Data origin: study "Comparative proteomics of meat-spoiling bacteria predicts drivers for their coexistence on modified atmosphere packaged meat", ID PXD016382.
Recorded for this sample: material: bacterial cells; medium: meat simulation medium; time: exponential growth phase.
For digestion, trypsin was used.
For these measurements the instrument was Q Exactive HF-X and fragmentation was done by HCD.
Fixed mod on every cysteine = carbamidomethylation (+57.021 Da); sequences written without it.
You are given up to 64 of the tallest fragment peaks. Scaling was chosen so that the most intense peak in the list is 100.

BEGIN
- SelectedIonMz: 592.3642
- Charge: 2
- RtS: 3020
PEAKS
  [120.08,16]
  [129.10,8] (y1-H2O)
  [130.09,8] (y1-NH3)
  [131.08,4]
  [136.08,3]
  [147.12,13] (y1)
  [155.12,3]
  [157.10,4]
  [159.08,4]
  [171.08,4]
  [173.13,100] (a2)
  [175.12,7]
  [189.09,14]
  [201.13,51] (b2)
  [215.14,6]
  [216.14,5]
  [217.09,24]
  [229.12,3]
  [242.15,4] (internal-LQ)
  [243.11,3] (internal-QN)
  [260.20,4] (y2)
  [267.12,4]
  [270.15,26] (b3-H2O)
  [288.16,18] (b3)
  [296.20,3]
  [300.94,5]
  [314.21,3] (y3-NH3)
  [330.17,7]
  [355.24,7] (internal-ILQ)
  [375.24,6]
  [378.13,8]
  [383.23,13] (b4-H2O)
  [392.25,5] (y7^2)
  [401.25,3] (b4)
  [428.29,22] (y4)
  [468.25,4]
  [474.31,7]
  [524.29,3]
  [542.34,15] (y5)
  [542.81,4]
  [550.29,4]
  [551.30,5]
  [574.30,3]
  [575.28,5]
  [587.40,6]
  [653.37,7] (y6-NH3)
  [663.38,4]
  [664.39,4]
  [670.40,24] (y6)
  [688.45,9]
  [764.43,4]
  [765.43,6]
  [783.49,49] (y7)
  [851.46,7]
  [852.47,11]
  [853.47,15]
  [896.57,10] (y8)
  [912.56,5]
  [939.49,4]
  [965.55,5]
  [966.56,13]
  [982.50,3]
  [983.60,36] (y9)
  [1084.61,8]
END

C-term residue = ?
That is lysine (K).

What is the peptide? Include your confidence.
SLSILQNPAIK
Confidence: very strong